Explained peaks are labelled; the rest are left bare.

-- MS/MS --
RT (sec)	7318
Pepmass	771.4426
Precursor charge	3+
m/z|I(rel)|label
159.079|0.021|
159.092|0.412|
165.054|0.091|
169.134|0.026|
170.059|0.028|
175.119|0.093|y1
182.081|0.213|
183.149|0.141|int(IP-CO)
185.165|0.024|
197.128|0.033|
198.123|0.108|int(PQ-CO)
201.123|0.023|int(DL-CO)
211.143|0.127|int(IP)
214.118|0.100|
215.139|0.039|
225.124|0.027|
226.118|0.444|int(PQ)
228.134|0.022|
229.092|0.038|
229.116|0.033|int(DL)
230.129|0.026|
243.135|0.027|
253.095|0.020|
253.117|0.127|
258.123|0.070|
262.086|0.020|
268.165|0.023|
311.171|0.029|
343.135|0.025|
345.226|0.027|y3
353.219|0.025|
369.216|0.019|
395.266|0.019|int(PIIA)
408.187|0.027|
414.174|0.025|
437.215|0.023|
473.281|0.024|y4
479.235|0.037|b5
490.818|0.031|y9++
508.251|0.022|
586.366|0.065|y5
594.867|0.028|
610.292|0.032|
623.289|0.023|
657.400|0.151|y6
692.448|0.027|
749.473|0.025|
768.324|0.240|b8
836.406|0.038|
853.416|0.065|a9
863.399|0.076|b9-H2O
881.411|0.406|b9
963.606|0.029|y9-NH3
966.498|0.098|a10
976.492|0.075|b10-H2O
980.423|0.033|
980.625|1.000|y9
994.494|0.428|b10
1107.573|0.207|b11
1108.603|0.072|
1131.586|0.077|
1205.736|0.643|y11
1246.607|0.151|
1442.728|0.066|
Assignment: LGHGNSSDLLIPQPIIALQGLR
Confidence in the match: 0.99
Calculated mass: 2311.3012 Da
Matched intensity: 68%
Backbone bonds with an ion: 11 of 21
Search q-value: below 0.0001
Stretches of unproven order: L1-N5, S6-D8, P12-Q13, P14-I16, G20-L21

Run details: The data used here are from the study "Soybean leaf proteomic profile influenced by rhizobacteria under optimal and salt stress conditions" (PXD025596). The biological source of the sample is Glycine max. Recorded for this sample: material: leaf; setting: growth chamber, vermiculite; time: 28 days after planting. Proteins were subjected to digestion with trypsin. Mass spectrometer: Q Exactive HF.